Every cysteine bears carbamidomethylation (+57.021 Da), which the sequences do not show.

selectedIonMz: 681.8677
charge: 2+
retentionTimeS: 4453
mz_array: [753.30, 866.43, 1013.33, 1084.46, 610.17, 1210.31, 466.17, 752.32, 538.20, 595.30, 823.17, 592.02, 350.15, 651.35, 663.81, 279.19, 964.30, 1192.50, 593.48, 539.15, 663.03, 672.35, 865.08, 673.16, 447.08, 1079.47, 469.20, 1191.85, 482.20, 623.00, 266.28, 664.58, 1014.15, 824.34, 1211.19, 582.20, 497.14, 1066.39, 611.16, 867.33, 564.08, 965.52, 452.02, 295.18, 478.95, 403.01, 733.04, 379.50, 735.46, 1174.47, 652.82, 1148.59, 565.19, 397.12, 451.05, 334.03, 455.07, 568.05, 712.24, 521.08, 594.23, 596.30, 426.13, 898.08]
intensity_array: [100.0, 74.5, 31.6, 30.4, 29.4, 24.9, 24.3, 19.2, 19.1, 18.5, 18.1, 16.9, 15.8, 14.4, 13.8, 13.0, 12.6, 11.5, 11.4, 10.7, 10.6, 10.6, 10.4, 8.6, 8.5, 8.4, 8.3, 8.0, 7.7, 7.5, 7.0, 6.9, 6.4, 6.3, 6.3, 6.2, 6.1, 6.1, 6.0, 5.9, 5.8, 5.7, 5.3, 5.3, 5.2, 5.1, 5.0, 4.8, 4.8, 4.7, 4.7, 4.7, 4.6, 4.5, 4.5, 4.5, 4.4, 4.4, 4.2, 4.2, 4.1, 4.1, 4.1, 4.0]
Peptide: YDAFLASESLIK[+6.0201]
Probability: 0.99
Mods: a heavy SILAC label on K12; Chemical formula: C57[13C]6H97N13O20; Theoretical neutral mass: 1361.7174 Da; Mass error: +2.5 ppm; Explained intensity: 61%; Backbone bonds with an ion: 8 of 11; From protein: Large ribosomal subunit protein uL1 (Rpl10a, P53026); Position in protein: 107-118; Taxon: Mus musculus; Precursor neutral mass: 1361.721 Da; Residues whose order the peaks leave open: Y1-D2, A6-S7, S9-L10
Explained peaks: 266.28 y2; 466.17 y4; 595.30 y5; 753.30 y7; 866.43 y8; 1013.33 y9; 1084.46 y10; 279.19 b2; 350.15 b3; 497.14 b4; 610.17 b5; 1210.31 b11; 735.46 y7-H2O; 1066.39 y10-H2O; 478.95 b4-H2O; 592.02 b5-H2O; 1079.47 b10-H2O; 1192.50 b11-H2O; 469.20 a4; 582.20 a5; 596.30 y5 M+1; 611.16 b5 M+1; 867.33 y8 M+1; 1014.15 y9 M+1; 1211.19 b11 M+1

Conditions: The origin of the sample is Mus musculus. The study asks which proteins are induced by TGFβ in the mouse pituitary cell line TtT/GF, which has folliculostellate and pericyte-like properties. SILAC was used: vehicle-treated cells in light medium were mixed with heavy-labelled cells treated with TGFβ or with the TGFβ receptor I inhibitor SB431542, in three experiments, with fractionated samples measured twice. Conditions of this sample: strain: TtT/GF; material: cultured cells; silac mix: vehicle (light) and SB431542 TGFβ receptor I inhibitor (heavy); fraction: fraction 3. The sample was digested using trypsin. Spectra were acquired on LTQ Orbitrap. Low-resolution MS/MS; allow 0.5 m/z on fragment masses.